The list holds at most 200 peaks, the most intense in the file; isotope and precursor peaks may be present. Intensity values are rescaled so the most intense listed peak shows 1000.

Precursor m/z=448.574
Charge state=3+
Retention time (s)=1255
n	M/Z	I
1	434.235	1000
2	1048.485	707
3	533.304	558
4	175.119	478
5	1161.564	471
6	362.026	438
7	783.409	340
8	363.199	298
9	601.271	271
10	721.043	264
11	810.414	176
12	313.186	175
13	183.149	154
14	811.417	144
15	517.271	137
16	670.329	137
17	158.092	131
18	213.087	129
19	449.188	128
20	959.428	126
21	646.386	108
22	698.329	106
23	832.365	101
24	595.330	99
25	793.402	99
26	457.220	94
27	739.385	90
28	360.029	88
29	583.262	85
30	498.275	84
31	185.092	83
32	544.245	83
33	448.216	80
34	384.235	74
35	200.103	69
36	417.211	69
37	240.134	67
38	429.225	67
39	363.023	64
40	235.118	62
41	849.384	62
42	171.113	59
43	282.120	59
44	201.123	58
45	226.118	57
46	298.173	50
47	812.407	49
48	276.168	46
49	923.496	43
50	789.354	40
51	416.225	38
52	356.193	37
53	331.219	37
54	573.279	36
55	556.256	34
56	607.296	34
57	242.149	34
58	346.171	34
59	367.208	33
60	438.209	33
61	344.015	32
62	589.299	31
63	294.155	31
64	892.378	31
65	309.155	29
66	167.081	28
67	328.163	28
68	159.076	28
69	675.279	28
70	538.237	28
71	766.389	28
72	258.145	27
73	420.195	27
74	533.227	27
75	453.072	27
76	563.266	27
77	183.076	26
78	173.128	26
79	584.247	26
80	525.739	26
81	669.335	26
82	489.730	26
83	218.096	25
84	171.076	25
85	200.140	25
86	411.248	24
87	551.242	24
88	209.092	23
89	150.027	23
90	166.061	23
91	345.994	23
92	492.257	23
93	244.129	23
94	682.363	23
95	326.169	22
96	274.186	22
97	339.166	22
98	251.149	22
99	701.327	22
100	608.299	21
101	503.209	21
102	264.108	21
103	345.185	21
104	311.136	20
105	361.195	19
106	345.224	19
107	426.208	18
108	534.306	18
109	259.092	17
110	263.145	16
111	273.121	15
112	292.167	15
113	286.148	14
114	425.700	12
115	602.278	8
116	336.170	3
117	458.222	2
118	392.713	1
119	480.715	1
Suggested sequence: YGVHSGPIVASTR
ID confidence: firm, 99%
Modified residues: none
Matched intensity: 40%
Backbone bonds with an ion: 9 of 12
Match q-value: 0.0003
Neutral mass: 1342.700 Da
Peak identities:
| m/z | ion |
|---|---|
| 158.092 | y1-17 |
| 175.119 | y1 |
| 240.134 | int(VAS-18) |
| 258.145 | int(VAS) |
| 264.108 | int(HSG-18) |
| 276.168 | y2 |
| 282.120 | int(HSG) |
| 292.167 | a3 |
| 294.155 | int(GVH) |
| 345.185 | y3-18 |
| 346.171 | y3-17 |
| 363.199 | y3 |
| 416.225 | y4-18 |
| 417.211 | y4-17 |
| 429.225 | a4 |
| 434.235 | y4 |
| 457.220 | b4 |
| 458.222 | b4 iso1 |
| 533.304 | y5 |
| 534.306 | y5 iso1 |
| 544.245 | b5 |
| 573.279 | a6 |
| 583.262 | b6-18 |
| 601.271 | b6 |
| 602.278 | b6 iso1 |
| 646.386 | y6 |
| 670.329 | a7 |
| 698.329 | b7 |
| 793.402 | b8-18 |

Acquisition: Tissue lysis, acetone precipitation, reduction and alkylation, trypsin digestion, ZipTip C18 cleanup; nano-LC on a 50 cm PepMap C18 column with a Q Exactive, data-dependent top-10 HCD, label-free quantification. Sample conditions: organism: Carassius carassius. Protein digestion was performed with trypsin. MS/MS acquired on Q Exactive.